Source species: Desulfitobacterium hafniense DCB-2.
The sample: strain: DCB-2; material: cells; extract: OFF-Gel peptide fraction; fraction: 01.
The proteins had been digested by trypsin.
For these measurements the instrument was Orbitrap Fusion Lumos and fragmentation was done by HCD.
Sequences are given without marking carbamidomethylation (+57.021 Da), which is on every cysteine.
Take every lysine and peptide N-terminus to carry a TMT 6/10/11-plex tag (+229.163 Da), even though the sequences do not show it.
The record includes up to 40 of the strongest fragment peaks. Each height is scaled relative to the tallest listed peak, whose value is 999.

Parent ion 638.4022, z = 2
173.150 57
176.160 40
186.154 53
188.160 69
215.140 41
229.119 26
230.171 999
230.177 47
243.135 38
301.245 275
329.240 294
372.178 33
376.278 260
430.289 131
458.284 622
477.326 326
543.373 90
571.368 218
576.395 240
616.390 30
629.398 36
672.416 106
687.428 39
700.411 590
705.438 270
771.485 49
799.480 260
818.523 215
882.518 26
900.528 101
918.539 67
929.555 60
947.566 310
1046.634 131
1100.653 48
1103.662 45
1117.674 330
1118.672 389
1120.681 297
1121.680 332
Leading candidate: VEIEVTK
ID confidence: confident, 99%
Modifications: only the fixed ones; Formula: C52[13C]8H104N10[15N]2O17; Calculated mass: 1274.7851 Da; Precursor mass error: +3.7 ppm; Backbone bonds with an ion: 6 of 6; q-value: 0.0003; Source protein: Preprotein translocase, YajC subunit (Dhaf_3621, B8FQV1); Residues: 73-79; Species: Desulfitobacterium hafniense; Order taken from the database: none
Identified fragments: 230.171: tag ion; 458.284: b2; 700.411: b4; 477.326: y2; 947.566: y6; 329.240: b1; 301.245: a1; 705.438: y4; 376.278: y1; 799.480: b5; 576.395: y3; 571.368: b3; 818.523: y5; 430.289: a2; 672.416: a4; 900.528: b6; 543.373: a3; 929.555: y6-18; 771.485: a5; 215.140: EI-28 internal; 687.428: y4-18; 243.135: EI internal; 629.398: precursor-18^2+; 372.178: EIE internal; 882.518: b6-18; 229.119: EV internal